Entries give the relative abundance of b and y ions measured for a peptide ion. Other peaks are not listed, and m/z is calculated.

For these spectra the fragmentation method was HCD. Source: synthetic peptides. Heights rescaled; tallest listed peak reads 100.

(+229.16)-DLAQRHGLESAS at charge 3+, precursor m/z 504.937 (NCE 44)
106.0499 46 y1
177.0870 13 y2
345.1971 49 b1
407.2426 43 b5 2+
458.2812 30 b2
475.7721 18 b6 2+
504.2828 100 b7 2+
506.2457 1 y5
529.3184 24 b3
560.8249 28 b8 2+
625.3462 37 b9 2+
657.3769 14 b4
668.8622 5 b10 2+
813.4780 5 b5
1007.5584 1 b7

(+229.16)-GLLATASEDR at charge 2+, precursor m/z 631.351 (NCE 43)
175.1190 100 y1
287.1917 38 b1
290.1459 46 y2
400.2757 54 b2
419.1885 4 y3
506.2205 5 y4
513.3598 52 b3
577.2576 7 y5
584.3969 45 b4
678.3053 8 y6
685.4446 25 b5
749.3424 14 y7
756.4817 12 b6
843.5137 8 b7
862.4265 11 y8
972.5563 3 b8
975.5106 5 y9
1087.5833 11 b9

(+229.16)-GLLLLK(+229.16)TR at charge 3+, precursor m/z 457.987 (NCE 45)
175.1190 100 y1
276.1666 6 y2
287.1917 22 b1
400.2757 52 b2
430.3000 4 y5 2+
486.8420 4 y6 2+
513.3598 51 b3
543.3840 2 y7 2+
548.8965 2 b6 2+
626.4438 24 b4
633.4245 3 y3
739.5280 9 b5
746.5086 6 y4
859.5927 5 y5
972.6767 3 y6

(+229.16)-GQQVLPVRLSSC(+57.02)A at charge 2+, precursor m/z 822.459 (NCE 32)
250.0856 16 y2
287.1917 15 b1
337.1176 7 y3
415.2502 25 b2
424.1497 4 y4
537.2337 3 y5
543.3088 34 b3
554.3455 25 b8 2+
610.8875 8 b9 2+
642.3773 58 b4
654.4035 8 b10 2+
693.3348 6 y6
697.9195 11 b11 2+
755.4613 100 b5
777.9348 24 b12 2+
889.4560 63 y8
951.5825 9 b7
1002.5401 29 y9
1101.6085 14 y10
1229.6671 10 y11
1307.7997 2 b10
1357.7256 4 y12

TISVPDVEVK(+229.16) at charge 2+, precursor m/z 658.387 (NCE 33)
215.1390 27 b2
302.1711 22 b3
376.2757 37 y1
458.2711 33 y6 2+
475.3441 17 y2
604.3867 26 y3
703.4551 22 y4
818.4821 8 y5
915.5349 100 y6
1101.6353 8 y8

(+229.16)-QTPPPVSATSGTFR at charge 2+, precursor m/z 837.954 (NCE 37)
175.1190 37 y1
322.1874 3 y2
358.2288 100 b1
423.2350 2 y3
459.2765 72 b2
480.2565 5 y4
511.7669 4 y10 2+
556.3292 3 b3
560.2933 25 y11 2+
567.2885 5 y5
608.8196 7 y12 2+
653.3820 1 b4
659.3435 10 y13 2+
668.3362 6 y6
739.3734 5 y7
826.4053 13 y8
849.5032 5 b6
925.4738 5 y9
936.5352 3 b7
1007.5723 2 b8
1022.5266 22 y10
1108.6200 1 b9
1119.5793 32 y11
1216.6321 83 y12
1317.6797 18 y13

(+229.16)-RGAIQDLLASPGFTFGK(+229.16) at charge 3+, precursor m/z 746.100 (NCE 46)
314.2106 1 b4 2+
376.2757 7 y1
378.2399 6 b5 2+
386.2713 3 b1
433.2972 23 y2
435.7534 100 b6 2+
492.2954 15 b7 2+
514.3299 2 b3
548.8375 5 b8 2+
580.3656 12 y3
584.3560 1 b9 2+
627.4139 2 b4
681.4133 8 y4
755.4725 2 b5
828.4817 2 y5
870.4995 20 b6
885.5032 3 y6
982.5559 3 y7
983.5836 4 b7

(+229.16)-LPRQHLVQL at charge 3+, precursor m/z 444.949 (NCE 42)
132.1019 12 y1
260.1605 1 y2
298.7077 15 b3 2+
343.2543 16 b1
362.7370 14 b4 2+
431.2664 100 b5 2+
487.8085 23 b6 2+
537.3427 4 b7 2+
596.4081 4 b3
724.4667 5 b4
861.5256 6 b5